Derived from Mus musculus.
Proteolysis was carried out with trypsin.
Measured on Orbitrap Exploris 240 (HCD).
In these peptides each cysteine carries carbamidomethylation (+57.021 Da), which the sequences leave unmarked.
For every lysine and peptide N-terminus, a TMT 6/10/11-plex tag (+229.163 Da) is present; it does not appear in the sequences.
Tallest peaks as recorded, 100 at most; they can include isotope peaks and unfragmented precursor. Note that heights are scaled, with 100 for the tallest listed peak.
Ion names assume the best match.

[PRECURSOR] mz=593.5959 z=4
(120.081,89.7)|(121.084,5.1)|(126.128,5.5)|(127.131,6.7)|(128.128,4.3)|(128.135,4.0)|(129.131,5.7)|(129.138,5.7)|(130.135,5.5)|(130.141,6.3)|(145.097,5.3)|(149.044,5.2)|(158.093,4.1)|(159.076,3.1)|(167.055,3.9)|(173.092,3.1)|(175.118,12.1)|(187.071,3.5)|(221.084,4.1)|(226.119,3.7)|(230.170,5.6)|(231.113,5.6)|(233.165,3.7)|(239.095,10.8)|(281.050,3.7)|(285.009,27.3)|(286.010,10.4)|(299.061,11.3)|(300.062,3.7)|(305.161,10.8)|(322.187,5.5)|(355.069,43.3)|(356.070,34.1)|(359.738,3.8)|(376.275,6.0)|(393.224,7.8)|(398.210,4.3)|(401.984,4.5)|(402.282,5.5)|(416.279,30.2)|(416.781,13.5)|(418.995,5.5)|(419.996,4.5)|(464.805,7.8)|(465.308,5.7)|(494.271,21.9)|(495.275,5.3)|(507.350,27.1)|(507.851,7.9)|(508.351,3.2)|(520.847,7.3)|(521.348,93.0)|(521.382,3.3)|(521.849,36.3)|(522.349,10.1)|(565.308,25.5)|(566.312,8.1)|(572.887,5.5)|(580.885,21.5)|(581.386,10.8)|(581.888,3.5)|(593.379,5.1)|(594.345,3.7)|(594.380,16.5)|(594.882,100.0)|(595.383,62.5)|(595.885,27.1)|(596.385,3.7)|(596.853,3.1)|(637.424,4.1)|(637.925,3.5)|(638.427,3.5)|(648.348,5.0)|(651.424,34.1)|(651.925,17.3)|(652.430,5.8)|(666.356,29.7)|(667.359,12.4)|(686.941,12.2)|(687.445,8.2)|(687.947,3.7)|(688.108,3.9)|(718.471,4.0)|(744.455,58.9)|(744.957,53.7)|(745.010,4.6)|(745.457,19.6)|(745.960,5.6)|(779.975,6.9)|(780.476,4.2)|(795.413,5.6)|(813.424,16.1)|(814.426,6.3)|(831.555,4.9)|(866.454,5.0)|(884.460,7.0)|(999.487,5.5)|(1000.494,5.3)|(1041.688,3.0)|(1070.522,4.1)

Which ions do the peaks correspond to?
175.118 -> y1+ +R | 322.187 -> y2+ +F | 393.224 -> y3+ +A | 494.271 -> y4+ +T | 565.308 -> y5+ +A | 666.356 -> y6+ +T | 813.424 -> y7+ +F | 884.460 -> y8+ +A | 999.487 -> y9+ +D | 1070.522 -> y10+ +A | 718.471 -> b2+ +MK | 359.738 -> b2++ | 831.555 -> b3+ +L | 416.279 -> b3++ | 464.805 -> b4++ +P | 1041.688 -> b5+ +I | 521.348 -> b5++ | 651.424 -> b7++ +FI | 686.941 -> b8++ +A | 744.455 -> b9++ +D | 779.975 -> b10++ +A | 158.093 -> y1-NH3+ | 305.161 -> y2-NH3+ | 648.348 -> y6-H2O+ | 795.413 -> y7-H2O+ | 398.210 -> y7-H2O++ | 866.454 -> y8-H2O+ | 145.097 -> TA-CO internal | 159.076 -> AD-CO internal | 173.092 -> TA internal | 187.071 -> AD internal | 120.081 -> immonium F | 230.170 -> intact tag | 126.128 -> reporter | 127.131 -> reporter | 128.128 -> reporter | 128.135 -> reporter | 129.131 -> reporter | 129.138 -> reporter | 130.135 -> reporter | 130.141 -> reporter | 121.084 -> immonium F 13C | 416.781 -> b3++ 13C | 465.308 -> b4++ 13C | 495.275 -> y4+ 13C | 521.849 -> b5++ 13C | 522.349 -> b5++ 13C2 | 566.312 -> y5+ 13C | 651.925 -> b7++ 13C | 652.430 -> b7++ 13C2 | 667.359 -> y6+ 13C | 687.445 -> b8++ 13C | 687.947 -> b8++ 13C2 | 744.957 -> b9++ 13C | 745.457 -> b9++ 13C2 | 745.960 -> b9++ 13C3 | 780.476 -> b10++ 13C | 814.426 -> y7+ 13C | 1000.494 -> y9+ 13C

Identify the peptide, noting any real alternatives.
MKLPIFIADAFTATAFR (very strong)

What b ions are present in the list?
b2, b3, b4, b5, b7, b8, b9 and b10.

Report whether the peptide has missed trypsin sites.
Missed after K2; count 1.

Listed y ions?
y1, y2, y3, y4, y5, y6, y7, y8, y9 and y10.